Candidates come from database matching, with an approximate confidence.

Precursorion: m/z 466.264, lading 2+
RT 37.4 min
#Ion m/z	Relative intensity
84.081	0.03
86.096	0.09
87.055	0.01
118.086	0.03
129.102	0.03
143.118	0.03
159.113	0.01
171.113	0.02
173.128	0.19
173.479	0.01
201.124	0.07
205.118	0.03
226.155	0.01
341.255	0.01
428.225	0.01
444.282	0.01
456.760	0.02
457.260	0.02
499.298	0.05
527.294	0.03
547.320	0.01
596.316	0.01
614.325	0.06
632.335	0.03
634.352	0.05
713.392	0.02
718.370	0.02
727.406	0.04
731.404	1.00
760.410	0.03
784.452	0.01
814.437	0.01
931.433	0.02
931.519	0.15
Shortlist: {"SLPSRSVSV": "99%"}
Modifications: none
Chemical formula: C39H70N12O14
Intensity explained: 83%
Backbone bonds with an ion: 5 of 8
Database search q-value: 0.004
Protein's organism: Homo sapiens
What each peak is: 86.10 = immonium L/I; 118.09 = y1; 173.13 = a2; 201.12 = b2; 205.12 = y2; 428.23 = internal-PSRS; 457.26 = precursor-H2O 2+; 527.29 = internal-PSRSV; 547.32 = y5; 614.33 = internal-PSRSVS; 634.35 = y6; 713.39 = y7-H2O; 727.41 = b7; 731.40 = y7; 814.44 = b8; 931.52 = precursor

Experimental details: Source species: Homo sapiens. Sample conditions: run type: fraction series; strain: SK-N-MC expressing HLA-A*02:01; material: cells; health: Ewing sarcoma; treatment: untreated; extract: HLA class I peptides (bb7.2 immunoprecipitation); fraction: 3. Was there a digestion step? No, the peptides were measured without protease treatment. MS/MS acquired on Orbitrap Fusion.